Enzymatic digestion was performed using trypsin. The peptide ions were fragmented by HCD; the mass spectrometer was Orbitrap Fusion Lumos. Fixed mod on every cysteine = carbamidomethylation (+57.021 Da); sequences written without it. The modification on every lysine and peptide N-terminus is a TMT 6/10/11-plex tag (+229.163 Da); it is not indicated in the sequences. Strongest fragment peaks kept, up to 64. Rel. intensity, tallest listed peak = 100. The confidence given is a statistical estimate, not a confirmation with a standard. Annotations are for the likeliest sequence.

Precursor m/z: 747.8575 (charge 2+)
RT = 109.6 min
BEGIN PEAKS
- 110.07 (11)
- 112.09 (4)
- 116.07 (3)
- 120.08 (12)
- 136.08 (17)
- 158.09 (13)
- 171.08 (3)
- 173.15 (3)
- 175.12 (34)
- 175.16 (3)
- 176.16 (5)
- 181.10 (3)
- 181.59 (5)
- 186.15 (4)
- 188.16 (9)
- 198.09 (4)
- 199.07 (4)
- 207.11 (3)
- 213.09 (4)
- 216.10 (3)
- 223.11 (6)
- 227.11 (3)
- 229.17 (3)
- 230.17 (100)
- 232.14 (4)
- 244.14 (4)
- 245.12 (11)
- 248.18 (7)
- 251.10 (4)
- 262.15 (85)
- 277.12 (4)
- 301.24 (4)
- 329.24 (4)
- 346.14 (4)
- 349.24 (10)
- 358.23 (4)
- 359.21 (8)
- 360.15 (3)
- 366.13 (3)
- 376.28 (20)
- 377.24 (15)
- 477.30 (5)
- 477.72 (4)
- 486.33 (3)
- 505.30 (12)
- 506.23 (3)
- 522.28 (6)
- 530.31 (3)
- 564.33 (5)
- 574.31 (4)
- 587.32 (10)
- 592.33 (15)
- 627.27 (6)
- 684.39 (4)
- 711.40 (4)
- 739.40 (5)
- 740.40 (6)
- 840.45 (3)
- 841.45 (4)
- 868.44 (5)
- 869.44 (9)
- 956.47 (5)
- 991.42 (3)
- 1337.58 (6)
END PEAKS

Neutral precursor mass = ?
Neutral mass: 1493.700 Da; formula: (m/z − 1.00728) × 2.

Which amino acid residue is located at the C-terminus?
Arginine (R).

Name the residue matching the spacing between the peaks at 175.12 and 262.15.
The distance between the peaks is 87.03, which fits the residue mass of serine (S), 87.03.

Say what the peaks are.
175.12: y1 +R
262.15: y2 +S
627.27: y5 +SYD
377.24: b1 +F
505.30: b2 +Q
592.33: b3 +S
739.40: b4 +F
868.44: b5 +E
158.09: y1-NH3
244.14: y2-H2O
245.12: y2-NH3
360.15: y3-NH3
574.31: b3-H2O
349.24: a1
477.30: a2
564.33: a3
711.40: a4
840.45: a5
198.09: QS-H2O internal
216.10: QS internal
223.11: SY-CO internal
251.10: SY internal
277.12: FE internal
366.13: SYD internal
112.09: R-NH3 immonium
120.08: F immonium
136.08: Y immonium
230.17: tag ion

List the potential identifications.
  FQSFESYDSR 99%

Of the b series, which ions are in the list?
b1, b2, b3, b4 and b5.

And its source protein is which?
A-kinase anchoring protein 8 (AKAP8, A0A8D1AXB0), residues 145 to 154 (shared; other genes: 2).

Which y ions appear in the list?
y1, y2 and y5.